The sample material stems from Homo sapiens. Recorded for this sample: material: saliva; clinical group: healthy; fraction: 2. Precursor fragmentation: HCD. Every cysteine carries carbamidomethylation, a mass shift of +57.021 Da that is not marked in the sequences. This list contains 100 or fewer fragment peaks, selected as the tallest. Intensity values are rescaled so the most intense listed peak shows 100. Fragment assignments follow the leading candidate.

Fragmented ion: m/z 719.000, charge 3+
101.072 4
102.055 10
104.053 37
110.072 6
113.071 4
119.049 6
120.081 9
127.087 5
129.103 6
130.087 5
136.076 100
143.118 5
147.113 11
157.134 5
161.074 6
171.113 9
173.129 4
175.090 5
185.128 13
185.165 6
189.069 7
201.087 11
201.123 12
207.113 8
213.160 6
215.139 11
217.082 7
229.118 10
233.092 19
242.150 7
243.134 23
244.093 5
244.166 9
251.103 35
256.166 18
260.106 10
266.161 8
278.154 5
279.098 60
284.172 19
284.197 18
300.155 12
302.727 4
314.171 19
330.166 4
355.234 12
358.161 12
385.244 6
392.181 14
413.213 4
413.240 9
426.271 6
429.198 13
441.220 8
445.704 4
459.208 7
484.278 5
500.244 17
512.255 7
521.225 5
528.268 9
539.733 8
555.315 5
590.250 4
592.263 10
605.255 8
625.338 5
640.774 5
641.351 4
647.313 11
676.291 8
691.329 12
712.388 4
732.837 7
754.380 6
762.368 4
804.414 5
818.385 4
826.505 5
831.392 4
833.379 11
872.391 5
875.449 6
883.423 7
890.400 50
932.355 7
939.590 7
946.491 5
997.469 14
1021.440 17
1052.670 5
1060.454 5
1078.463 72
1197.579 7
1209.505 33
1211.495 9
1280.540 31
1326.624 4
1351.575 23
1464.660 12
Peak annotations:
- 102.055: E immonium
- 104.053: M immonium
- 110.072: H immonium
- 120.081: F immonium
- 129.103: y1-H2O
- 130.087: y1-NH3
- 136.076: Y immonium
- 143.118: int(AV-CO)
- 147.113: y1
- 157.134: int(LA-CO)
- 161.074: int(MG-CO)
- 171.113: int(AV)
- 185.128: int(LA)
- 185.165: int(VL-CO)
- 189.069: int(MG)
- 201.087: int(EA)
- 201.123: int(DL-CO)
- 207.113: y3++
- 213.160: int(VL)
- 215.139: int(LE-CO)
- 217.082: int(SE)
- 229.118: int(DL)
- 243.134: int(LE)
- 244.093: int(GDA)
- 251.103: a2
- 256.166: int(LAA)
- 260.106: int(AMG)
- 266.161: y2-H2O
- 279.098: b2
- 284.172: y2
- 284.197: int(AVL)
- 300.155: int(EAV)
- 314.171: int(LEA)
- 355.234: int(AVLA)
- 358.161: int(DLE)
- 392.181: b3
- 413.213: y3
- 413.240: int(LEAV)
- 429.198: int(DLEA)
- 445.704: y8++
- 500.244: y4
- 521.225: b4
- 539.733: y10++
- 592.263: b5
- 605.255: y11++
- 640.774: y12++
- 647.313: y5
- 676.291: y13++
- 691.329: b6
- 732.837: y14++
- 804.414: b7
- 833.379: y7
- 872.391: y8-H2O
- 875.449: b8
- 890.400: y8
- 946.491: b9
- 1021.440: y9
- 1060.454: y10-H2O
- 1078.463: y10
- 1209.505: y11
- 1280.540: y12
- 1351.575: y13
- 1464.660: y14
Call: YDLEAVLAAMGMGDAFSEHK (very strong)
Elemental formula: C94H143N23O31S2
Calculated monoisotopic mass: 2153.9762 Da
Intensity explained: 81%
Backbone bonds with an ion: 17 of 19
Species: Homo sapiens
Neutral mass: 2153.978 Da
Order not fixed by the main ion series: Y1-D2, D14-A15